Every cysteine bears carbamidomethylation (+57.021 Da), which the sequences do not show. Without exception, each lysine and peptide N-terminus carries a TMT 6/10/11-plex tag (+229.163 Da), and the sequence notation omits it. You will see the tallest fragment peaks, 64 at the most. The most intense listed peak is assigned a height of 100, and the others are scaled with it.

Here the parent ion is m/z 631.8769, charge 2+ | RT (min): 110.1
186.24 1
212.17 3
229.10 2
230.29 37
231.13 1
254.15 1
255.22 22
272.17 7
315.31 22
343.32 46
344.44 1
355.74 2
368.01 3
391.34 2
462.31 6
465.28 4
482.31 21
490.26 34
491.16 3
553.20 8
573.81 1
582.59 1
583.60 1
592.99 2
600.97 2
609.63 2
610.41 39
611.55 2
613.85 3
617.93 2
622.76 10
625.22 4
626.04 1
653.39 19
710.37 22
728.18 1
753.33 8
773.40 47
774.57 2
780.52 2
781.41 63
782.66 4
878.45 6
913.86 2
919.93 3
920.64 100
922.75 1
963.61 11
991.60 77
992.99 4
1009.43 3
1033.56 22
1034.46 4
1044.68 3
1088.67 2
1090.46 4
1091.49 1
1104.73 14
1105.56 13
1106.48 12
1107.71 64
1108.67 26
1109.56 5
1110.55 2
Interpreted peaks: 920.64 = y8 | 991.60 = b7 | 781.41 = b5 | 773.40 = y7 | 343.32 = b1 | 610.41 = y6 | 490.26 = b2 | 255.22 = y2-17 | 710.37 = b4 | 315.31 = a1 | 482.31 = y4 | 653.39 = b3 | 963.61 = a7 | 622.76 = precursor-18^2 | 553.20 = y5 | 272.17 = y2 | 878.45 = b6 | 462.31 = a2 | 465.28 = y4-17 | 491.16 = b2 isotope | 1088.67 = b8 | 611.55 = y6 isotope | 774.57 = y7 isotope
Putative IDs:
1) LFYGAPLPR, 0.99
Theoretical neutral mass: 1261.7386 Da; Precursor mass error: +0.5 ppm; Cleavages seen: 8 of 8; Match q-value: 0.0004; Source protein: HECT E3 ubiquitin ligase (PAPYR_11101, A0ABQ8U8Q8); Position in protein: 2566-2574; Organism: Paratrimastix pyriformis; Order not fixed by the main ion series: none

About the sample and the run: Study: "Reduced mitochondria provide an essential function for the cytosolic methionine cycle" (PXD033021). This sample is of Paratrimastix pyriformis origin. Proteolytic enzyme: trypsin. Instrument used: Orbitrap Fusion. Fragmentation used: CID. Fragment tolerance: 0.5 m/z.